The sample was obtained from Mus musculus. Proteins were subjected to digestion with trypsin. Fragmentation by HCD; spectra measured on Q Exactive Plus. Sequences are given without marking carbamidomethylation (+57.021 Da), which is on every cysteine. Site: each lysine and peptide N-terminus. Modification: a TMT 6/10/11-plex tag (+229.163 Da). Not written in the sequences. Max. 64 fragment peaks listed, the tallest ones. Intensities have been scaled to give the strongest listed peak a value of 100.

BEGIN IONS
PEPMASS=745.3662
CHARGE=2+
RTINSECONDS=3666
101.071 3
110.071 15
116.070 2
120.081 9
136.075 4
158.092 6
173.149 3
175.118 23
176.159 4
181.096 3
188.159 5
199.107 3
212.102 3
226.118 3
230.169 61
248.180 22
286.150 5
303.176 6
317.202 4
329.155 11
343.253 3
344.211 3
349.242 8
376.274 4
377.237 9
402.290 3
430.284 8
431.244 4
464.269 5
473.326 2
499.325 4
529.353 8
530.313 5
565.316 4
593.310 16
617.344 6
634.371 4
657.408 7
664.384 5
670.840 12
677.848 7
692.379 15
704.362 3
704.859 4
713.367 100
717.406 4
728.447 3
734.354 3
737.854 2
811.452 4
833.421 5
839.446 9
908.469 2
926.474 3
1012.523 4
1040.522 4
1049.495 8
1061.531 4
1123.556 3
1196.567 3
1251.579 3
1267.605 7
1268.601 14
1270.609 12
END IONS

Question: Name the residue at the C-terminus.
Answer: Arginine, symbol R.

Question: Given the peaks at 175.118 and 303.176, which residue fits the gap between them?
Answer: Observed difference: 128.058. Matching residue: glutamine (Q). Residue mass: 128.059.

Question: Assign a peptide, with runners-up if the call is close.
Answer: FSEVFSNM(+15.99)QR (almost certain, 99%)

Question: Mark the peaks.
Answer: immonium Q at 101.071, immonium F at 120.081, y1-NH3 at 158.092, y1 at 175.118, whole tag at 230.169, y2-NH3 at 286.150, y2 at 303.176, a1 at 349.242, b1 at 377.237, b2 at 464.269, a3 at 565.316, b3 at 593.310, a4 at 664.384, b4 at 692.379, prec-CH4SO(2+) at 713.367, y6-CH4SO at 734.354, a5 at 811.452, y7-CH4SO at 833.421, b5 at 839.446, b6-H2O at 908.469, b6 at 926.474, a7 at 1012.523, b7 at 1040.522, y9-CH4SO at 1049.495, b8-CH4SO at 1123.556

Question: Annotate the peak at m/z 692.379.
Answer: The peak at m/z 692.379 comes from b4, that is, the first 4 residues (FSEV), charge 1+.

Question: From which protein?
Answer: E3 ubiquitin-protein ligase RNF213 (Rnf213, E9Q555), residues 1573 to 1582.

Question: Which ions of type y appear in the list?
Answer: y1 and y2.

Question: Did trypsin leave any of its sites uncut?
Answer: Missed cleavages: none.